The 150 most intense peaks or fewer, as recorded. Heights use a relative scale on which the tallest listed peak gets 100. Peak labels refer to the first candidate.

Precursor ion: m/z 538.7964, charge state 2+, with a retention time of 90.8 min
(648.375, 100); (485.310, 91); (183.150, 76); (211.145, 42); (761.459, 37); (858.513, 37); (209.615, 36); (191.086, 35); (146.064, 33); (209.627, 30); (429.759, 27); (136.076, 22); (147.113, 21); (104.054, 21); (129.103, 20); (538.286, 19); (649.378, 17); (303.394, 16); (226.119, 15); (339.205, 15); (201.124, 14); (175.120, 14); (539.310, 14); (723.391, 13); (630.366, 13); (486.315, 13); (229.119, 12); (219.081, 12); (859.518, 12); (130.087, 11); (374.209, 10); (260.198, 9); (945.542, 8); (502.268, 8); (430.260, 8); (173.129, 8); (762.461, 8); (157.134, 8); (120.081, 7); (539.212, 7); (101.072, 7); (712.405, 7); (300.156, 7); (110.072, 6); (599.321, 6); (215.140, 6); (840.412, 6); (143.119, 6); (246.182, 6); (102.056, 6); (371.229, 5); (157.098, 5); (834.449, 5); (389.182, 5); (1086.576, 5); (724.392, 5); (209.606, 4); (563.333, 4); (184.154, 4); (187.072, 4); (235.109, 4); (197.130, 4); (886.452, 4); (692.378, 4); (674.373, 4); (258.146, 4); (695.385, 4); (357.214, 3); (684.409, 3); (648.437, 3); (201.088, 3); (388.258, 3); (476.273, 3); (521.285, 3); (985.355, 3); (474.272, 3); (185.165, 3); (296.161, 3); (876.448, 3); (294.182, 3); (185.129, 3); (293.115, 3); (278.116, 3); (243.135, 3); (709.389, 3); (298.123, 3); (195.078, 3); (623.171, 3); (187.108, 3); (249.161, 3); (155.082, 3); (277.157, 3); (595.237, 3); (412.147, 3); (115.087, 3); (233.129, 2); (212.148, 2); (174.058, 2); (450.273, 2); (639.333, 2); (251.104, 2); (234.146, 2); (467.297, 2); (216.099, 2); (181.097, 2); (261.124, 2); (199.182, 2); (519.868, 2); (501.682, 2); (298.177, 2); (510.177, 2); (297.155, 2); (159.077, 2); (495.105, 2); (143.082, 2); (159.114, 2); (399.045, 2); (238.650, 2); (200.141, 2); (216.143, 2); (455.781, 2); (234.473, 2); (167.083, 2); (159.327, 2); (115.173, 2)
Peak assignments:
147.11 y1 +K
260.20 y2 +L
388.26 y3 +Q
485.31 y4 +P
648.38 y5 +Y
761.46 y6 +I
858.51 y7 +P
429.76 y7²⁺
945.54 y8 +S
219.08 b2 +MS
129.10 y1-H2O
130.09 y1-NH3
371.23 y3-NH3
467.30 y4-H2O
298.12 b3-H2O
191.09 a2
183.15 int(PI-CO)
211.15 int(PI)
226.12 int(PQ)
233.13 int(YP-CO)
249.16 int(IY-CO)
261.12 int(YP)
277.16 int(IY)
298.18 int(SPI)
339.21 int(PQL)
374.21 int(PIY)
389.18 int(YPQ)
502.27 int(IYPQ)
599.32 int(PIYPQ)
712.41 int(PIYPQL)
101.07 Imm-Q
104.05 Imm-M
136.08 Imm-Y
184.15 int(PI-CO) 13C
212.15 int(PI) 13C
430.26 y7²⁺ 13C
486.32 y4 13C
649.38 y5 13C
762.46 y6 13C
859.52 y7 13C
Ranking: {"MSPIYPQLK": "very strong, 99%"}
Mods: none; Formula: C50H81N11O13S; Calculated mass: 1075.5736 Da; Mass error: +4.3 ppm; Intensity explained: 61%; Cleavages seen: 8 of 8; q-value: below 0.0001; Protein match: RE39339p (Pdpr, Q8MQN6); Organism: Drosophila melanogaster

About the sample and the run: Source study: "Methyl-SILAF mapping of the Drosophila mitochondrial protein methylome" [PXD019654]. The biological source of the sample is Drosophila melanogaster. The protease used was trypsin. MS2 fragmentation method: HCD.